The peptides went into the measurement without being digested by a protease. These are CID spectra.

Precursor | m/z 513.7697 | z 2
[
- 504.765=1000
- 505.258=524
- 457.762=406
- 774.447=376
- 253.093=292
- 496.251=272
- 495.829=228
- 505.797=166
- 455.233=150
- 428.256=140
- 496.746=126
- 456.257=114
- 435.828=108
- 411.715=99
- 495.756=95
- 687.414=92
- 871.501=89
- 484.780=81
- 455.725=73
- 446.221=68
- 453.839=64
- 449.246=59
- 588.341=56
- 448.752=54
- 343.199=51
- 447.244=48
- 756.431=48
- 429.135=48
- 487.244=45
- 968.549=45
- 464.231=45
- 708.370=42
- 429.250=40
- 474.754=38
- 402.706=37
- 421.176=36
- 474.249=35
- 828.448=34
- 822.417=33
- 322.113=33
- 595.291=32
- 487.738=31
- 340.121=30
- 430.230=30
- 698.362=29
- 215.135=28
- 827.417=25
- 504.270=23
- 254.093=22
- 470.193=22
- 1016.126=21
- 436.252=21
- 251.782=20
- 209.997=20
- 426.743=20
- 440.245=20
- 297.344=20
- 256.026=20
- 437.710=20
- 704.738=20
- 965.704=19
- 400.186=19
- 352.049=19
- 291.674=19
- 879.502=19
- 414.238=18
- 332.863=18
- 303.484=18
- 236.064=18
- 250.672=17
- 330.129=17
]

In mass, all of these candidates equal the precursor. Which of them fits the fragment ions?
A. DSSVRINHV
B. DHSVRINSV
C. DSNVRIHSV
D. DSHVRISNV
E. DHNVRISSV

Final answer: B, DHSVRINSV.

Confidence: firm
Marked peaks:
b2: 253.093
b3-H2O: 322.113
b3: 340.121
b7-H2O++: 402.706
b7++: 411.715
y4-H2O: 414.238
b4-H2O: 421.176
b8-H2O++: 446.221
y8-H2O++: 447.244
b8++: 455.233
y8++: 456.257
precursor-H2O++: 504.765
precursor-NH3++: 505.258
y5: 588.341
b5: 595.291
y6: 687.414
b6: 708.370
y7-H2O: 756.431
y7: 774.447
b7: 822.417